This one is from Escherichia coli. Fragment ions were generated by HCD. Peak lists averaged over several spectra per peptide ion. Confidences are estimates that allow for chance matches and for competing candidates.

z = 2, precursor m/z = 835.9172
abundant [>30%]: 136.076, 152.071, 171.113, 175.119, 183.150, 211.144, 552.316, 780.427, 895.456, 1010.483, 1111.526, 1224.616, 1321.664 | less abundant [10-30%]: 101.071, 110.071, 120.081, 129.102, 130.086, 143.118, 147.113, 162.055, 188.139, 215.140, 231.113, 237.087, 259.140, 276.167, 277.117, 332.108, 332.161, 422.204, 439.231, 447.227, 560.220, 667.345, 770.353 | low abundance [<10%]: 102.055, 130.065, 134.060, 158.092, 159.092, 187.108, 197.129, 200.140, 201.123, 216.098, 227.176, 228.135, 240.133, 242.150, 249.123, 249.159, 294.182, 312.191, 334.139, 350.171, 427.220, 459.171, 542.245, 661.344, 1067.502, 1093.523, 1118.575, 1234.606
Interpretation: LGY[Oxidation]PITDDLDIYTR (prob. 0.99)
Mods: oxidation on Y3
Formula: C75H115N17O26
Calculated monoisotopic mass: 1669.8199 Da
Share of listed intensity explained: 72%
Bond coverage: 12 of 13
Protein: Outer membrane protein A (ompA, P0A910)
Residues: 104-117
Species: Escherichia coli
Residues the ladder does not order: L1-G2
Fragment annotation: 136.076: Imm-Y | 143.118: a(2) | 158.092: y(1)-NH3 | 171.113: b(2) | 175.119: y(1) | 183.150: internal PI-CO | 197.129: internal IT-H2O | 211.144: internal PI | 215.140: internal IT | 237.087: internal GY[Oxidation] | 249.123: internal Y[Oxidation]P-CO | 259.140: y(2)-NH3 | 276.167: y(2) | 277.117: internal Y[Oxidation]P | 294.182: internal PIT-H2O | 312.191: internal PIT | 332.108: internal TDD | 332.161: b(3)-H2O | 334.139: internal GY[Oxidation]P | 350.171: b(3) | 422.204: y(3)-NH3 | 427.220: internal PITD | 439.231: y(3) | 447.227: b(4) | 459.171: internal DDLD | 542.245: internal PITDD | 552.316: y(4) | 667.345: y(5) | 780.427: y(6) | 895.456: y(7) | 1010.483: y(8) | 1093.523: y(9)-H2O | 1111.526: y(9) | 1224.616: y(10) | 1321.664: y(11)